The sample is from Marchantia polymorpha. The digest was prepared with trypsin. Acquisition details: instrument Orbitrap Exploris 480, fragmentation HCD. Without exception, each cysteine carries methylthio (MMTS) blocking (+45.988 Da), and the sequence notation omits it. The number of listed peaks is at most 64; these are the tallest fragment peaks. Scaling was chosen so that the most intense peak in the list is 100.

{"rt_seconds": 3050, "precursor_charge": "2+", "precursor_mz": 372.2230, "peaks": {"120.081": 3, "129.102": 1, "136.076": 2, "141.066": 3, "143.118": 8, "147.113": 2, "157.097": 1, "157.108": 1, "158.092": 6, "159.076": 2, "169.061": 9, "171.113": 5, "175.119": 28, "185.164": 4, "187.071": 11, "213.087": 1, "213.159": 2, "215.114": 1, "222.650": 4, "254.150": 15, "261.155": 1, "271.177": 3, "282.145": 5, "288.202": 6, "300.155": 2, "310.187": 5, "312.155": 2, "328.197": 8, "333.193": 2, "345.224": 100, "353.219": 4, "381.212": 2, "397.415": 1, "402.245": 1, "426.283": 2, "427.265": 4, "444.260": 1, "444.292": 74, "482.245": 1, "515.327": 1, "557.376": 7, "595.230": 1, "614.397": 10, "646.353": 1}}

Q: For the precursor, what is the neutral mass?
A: Result 742.431 Da; calc: (m/z − 1.00728) × 2.

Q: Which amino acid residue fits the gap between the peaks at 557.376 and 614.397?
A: The gap amounts to 57.021; the matching residue is glycine (G) at residue mass 57.021.

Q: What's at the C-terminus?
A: Arginine, R.

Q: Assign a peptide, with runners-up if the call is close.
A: EGIVGLR
Assignment confidence: confident

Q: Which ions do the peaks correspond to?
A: internal-VG-CO (129.102), internal-GI-CO (143.118), internal-VG (157.097), y1-H2O (157.108), y1-NH3 (158.092), a2 (159.076), b2-H2O (169.061), internal-GI (171.113), y1 (175.119), internal-IV-CO (185.164), b2 (187.071), internal-IV (213.159), y4++ (222.650), y2-NH3 (271.177), b3-H2O (282.145), y2 (288.202), b3 (300.155), y3-NH3 (328.197), y3 (345.224), b4-H2O (381.212), y4-H2O (426.283), y4-NH3 (427.265), y4 (444.292), y5 (557.376), y6 (614.397)

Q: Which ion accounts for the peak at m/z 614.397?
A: Identity of m/z 614.397: y6 - the last 6 residues (GIVGLR), charge 1+.

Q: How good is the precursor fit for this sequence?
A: Using the theoretical m/z of 372.2241, one obtains an error of -3.1 ppm.

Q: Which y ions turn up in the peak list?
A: y1, y2, y3, y4, y5 and y6.

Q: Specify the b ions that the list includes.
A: b2 and b3.